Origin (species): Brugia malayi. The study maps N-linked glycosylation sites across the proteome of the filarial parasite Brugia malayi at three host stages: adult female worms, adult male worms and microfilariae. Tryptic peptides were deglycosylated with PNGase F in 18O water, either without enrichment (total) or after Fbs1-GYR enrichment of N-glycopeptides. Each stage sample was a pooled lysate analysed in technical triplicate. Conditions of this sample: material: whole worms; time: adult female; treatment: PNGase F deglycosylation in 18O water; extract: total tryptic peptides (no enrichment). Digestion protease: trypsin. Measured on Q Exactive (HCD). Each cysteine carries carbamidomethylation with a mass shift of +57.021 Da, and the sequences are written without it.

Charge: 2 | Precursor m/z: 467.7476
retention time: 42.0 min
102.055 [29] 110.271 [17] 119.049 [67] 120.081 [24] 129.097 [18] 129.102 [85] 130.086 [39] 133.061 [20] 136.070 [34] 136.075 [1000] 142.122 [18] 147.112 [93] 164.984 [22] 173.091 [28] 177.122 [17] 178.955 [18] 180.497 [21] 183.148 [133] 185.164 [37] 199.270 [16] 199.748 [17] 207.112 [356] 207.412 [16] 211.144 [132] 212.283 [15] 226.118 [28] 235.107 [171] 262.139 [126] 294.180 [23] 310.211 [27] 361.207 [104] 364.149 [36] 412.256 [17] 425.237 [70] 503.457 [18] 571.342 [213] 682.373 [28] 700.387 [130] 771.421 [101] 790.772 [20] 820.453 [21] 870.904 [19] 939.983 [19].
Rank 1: YAEPLVDK (0.99)
Theoretical neutral mass: 933.4807 Da
Error: -0.1 ppm
Share of listed intensity explained: 83%
Protein match: Bm4766 (bma-teg-4, A0A0J9Y9F1)
Residues: 225-232
Protein's organism: Brugia malayi
Precursor neutral mass: 933.481 Da
Residues whose order the peaks leave open: P4-L5
Ions assigned: y1 at 147.11, y2 at 262.14, y3 at 361.21, y5 at 571.34, y6 at 700.39, y7 at 771.42, b2 at 235.11, b3 at 364.15, y1-H2O at 129.10, y1-NH3 at 130.09, y6-H2O at 682.37, a2 at 207.11, internal-PL-CO at 183.15, internal-PL at 211.14, internal-PLV at 310.21, internal-PLVD at 425.24, immonium E at 102.06, immonium Y at 136.08